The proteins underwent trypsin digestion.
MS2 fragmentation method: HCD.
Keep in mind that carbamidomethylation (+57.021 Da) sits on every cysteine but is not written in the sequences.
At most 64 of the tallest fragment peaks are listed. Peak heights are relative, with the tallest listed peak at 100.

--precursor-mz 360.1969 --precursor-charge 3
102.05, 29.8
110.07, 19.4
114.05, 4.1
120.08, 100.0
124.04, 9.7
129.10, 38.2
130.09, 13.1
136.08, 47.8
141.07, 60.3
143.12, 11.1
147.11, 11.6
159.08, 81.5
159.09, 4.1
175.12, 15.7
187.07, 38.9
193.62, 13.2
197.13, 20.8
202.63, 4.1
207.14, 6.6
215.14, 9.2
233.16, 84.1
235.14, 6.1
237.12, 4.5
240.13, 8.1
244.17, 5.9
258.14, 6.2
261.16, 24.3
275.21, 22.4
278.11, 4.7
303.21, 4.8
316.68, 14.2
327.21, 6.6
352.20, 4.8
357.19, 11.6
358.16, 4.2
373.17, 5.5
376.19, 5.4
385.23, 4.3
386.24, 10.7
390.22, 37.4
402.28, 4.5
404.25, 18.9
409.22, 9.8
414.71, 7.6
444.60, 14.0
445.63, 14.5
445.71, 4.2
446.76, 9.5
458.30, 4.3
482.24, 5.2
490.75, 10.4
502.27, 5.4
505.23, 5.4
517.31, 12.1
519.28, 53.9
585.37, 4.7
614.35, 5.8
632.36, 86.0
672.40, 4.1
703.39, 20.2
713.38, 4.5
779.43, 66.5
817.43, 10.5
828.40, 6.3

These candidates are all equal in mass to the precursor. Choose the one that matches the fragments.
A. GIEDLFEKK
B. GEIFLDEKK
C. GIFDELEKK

B
For the b and y ions, the match counts are 6 for A, 11 for B and 4 for C.

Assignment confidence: very high
Annotated peaks:
120.08,imm F
632.36,y5
233.16,IF-CO internal
159.08,a2
779.43,y6
519.28,y4
187.07,b2
129.10,y1-H2O
390.22,y6++
102.05,imm E
261.16,IF internal
275.21,y2
404.25,y3
316.68,y5++
193.62,y3-H2O++
130.09,y1-NH3
147.11,y1
386.24,y3-H2O
446.76,y7++
240.13,EK-H2O internal
258.14,EK internal
614.35,y5-H2O
373.17,DEK internal
502.27,y8-H2O++
505.23,FLDE internal
376.19,FLD internal
358.16,LDE internal
202.63,y3++